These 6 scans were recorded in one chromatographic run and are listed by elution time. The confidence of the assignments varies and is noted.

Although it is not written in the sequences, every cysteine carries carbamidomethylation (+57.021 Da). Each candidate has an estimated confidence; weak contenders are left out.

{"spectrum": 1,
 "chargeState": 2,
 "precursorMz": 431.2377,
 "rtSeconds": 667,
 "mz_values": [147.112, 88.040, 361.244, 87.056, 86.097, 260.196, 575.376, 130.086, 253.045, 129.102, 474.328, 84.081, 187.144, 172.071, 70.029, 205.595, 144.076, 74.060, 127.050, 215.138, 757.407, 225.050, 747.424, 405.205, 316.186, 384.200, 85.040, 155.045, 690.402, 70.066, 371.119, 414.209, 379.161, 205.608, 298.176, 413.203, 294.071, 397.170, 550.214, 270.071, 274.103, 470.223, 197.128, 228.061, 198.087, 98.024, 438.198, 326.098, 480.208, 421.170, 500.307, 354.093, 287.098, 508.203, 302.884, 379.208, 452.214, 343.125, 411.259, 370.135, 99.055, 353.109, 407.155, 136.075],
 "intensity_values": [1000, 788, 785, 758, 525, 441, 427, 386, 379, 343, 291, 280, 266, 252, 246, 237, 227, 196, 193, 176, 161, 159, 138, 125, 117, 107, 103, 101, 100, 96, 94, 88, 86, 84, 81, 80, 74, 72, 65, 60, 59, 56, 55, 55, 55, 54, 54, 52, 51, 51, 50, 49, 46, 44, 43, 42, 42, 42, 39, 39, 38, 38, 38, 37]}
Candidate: NGDTITIK
Certainty: firm, 99%
Modified residues: none
Precursor mass error: +0.6 ppm
Organism: Mus musculus
Peak labels: 74.060 -> Imm-T; 84.081 -> Imm-K-NH3; 86.097 -> Imm-L/I; 87.056 -> a1; 88.040 -> Imm-D; 129.102 -> y1-H2O; 130.086 -> y1-NH3; 144.076 -> a2; 147.112 -> y1; 155.045 -> b2-NH3; 172.071 -> b2; 187.144 -> int TI-CO; 197.128 -> int TI-H2O; 215.138 -> int TI; 260.196 -> y2; 270.071 -> b3-NH3; 274.103 -> int GDT; 287.098 -> b3; 298.176 -> int TIT-H2O; 316.186 -> int TIT; 361.244 -> y3; 370.135 -> b4-H2O; 371.119 -> b4-NH3; 474.328 -> y4; 575.376 -> y5; 690.402 -> y6; 747.424 -> y7

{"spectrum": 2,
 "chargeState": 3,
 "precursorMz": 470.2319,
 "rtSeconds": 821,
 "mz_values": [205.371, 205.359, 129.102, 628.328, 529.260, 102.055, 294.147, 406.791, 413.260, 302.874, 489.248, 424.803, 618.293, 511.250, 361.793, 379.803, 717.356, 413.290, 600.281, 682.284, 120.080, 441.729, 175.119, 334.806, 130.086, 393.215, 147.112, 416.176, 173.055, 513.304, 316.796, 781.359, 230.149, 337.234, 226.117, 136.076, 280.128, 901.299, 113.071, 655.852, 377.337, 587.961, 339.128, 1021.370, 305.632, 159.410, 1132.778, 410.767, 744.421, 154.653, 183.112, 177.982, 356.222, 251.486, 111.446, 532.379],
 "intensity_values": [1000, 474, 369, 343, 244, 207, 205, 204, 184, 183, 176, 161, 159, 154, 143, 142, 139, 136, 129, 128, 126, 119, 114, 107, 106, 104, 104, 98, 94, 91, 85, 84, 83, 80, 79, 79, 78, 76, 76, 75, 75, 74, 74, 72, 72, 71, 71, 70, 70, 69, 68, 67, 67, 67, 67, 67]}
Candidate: DGDKLVVECVM(+15.99)K
Certainty: firm, 99%
Modified residues: oxidation on M11
Precursor mass error: +0.1 ppm
Organism: Mus musculus
Peak labels: 102.055 -> Imm-E; 129.102 -> y1-H2O; 130.086 -> y1-NH3; 147.112 -> y1; 173.055 -> b2; 230.149 -> y2-CH4SO; 294.147 -> y2; 393.215 -> y3; 416.176 -> b4; 489.248 -> y4-CH4SO; 511.250 -> b5-H2O; 529.260 -> b5; 618.293 -> y5-CH4SO; 628.328 -> b6; 682.284 -> y5; 717.356 -> y6-CH4SO; 781.359 -> y6

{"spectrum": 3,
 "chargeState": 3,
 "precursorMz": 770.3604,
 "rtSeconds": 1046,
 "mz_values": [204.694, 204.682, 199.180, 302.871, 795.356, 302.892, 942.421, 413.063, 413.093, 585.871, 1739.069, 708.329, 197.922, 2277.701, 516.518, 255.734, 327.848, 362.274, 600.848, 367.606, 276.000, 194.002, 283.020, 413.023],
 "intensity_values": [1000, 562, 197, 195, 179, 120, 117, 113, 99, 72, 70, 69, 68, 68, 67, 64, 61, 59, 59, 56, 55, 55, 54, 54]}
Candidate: none found

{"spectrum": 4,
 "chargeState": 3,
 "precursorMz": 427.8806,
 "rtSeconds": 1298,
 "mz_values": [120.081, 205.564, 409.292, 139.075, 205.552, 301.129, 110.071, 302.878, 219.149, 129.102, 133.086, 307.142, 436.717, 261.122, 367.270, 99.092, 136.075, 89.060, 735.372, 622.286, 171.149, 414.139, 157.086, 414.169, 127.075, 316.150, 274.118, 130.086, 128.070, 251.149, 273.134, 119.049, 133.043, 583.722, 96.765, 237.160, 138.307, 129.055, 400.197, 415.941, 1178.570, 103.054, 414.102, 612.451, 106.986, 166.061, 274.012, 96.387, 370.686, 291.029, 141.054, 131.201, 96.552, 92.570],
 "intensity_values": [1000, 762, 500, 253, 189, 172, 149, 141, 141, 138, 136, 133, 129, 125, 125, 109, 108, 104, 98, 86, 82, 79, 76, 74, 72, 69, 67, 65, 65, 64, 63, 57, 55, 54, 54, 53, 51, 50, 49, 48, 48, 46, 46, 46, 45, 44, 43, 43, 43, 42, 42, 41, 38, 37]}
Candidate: not identified

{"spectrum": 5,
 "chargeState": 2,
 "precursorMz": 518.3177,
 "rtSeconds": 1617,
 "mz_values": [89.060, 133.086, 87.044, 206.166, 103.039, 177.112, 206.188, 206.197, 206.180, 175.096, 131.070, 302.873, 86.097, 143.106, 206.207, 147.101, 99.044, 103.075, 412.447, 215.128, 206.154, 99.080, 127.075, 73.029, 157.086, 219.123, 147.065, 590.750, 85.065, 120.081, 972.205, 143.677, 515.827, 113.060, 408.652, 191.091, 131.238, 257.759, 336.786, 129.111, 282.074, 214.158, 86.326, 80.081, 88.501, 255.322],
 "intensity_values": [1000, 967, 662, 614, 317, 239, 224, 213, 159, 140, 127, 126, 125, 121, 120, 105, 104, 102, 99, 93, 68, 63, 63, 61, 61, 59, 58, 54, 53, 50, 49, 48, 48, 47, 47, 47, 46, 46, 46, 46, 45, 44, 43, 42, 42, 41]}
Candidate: none found

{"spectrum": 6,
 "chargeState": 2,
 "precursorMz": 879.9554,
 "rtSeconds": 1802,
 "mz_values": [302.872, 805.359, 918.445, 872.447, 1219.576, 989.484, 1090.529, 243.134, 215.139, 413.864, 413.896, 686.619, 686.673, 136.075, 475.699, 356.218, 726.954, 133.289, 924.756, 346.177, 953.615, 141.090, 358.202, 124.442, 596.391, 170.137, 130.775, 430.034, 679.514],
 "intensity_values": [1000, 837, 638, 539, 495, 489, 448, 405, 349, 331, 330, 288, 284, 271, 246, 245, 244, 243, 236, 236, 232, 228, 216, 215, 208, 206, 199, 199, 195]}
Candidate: ELLALETALGGQCVER
Certainty: good, 90%
Modified residues: only the fixed ones
Precursor mass error: -1.1 ppm
Peak labels: 215.139 -> a2; 243.134 -> b2; 356.218 -> b3; 805.359 -> y7; 918.445 -> y8; 989.484 -> y9; 1090.529 -> y10; 1219.576 -> y11

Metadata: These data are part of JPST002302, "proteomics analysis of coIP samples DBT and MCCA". Organism of origin: Mus musculus. For digestion, trypsin was used. Mass spectrometer Q Exactive, fragmentation HCD.